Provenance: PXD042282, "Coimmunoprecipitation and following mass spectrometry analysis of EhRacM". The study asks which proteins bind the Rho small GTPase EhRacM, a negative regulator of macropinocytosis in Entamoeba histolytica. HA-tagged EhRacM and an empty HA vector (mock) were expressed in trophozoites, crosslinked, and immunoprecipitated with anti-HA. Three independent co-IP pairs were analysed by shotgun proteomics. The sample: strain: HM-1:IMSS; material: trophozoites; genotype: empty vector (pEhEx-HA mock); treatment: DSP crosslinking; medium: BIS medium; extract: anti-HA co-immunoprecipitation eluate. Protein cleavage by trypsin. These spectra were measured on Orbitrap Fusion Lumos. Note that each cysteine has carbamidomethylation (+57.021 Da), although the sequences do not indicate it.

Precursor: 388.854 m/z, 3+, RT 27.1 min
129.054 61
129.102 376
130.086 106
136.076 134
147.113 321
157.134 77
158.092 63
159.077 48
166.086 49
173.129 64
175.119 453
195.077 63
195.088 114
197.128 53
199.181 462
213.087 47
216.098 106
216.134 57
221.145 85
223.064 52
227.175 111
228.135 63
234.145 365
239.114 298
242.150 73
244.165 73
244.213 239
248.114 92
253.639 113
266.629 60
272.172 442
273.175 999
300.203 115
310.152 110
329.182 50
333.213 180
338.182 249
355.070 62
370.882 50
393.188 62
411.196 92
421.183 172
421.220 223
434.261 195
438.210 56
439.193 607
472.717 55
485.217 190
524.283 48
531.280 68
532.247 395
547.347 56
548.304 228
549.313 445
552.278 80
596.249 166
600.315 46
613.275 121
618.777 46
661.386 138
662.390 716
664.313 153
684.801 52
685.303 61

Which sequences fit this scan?
1. HTAEIQM[+15.9949]YR: secure, 99%

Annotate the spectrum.
- y(1), 175.119
- y(2), 338.182
- y(3), 485.217
- y(4), 613.275
- b(2), 239.114
- b(3), 310.152
- b(4), 439.193
- b(5), 552.278
- y(1)-NH3, 158.092
- y(3)-CH4SO, 421.220
- y(4)-NH3, 596.249
- b(4)-H2O, 421.183
- a(4), 411.196
- a(5), 524.283
- immonium Y, 136.076

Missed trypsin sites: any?
No missed cleavages.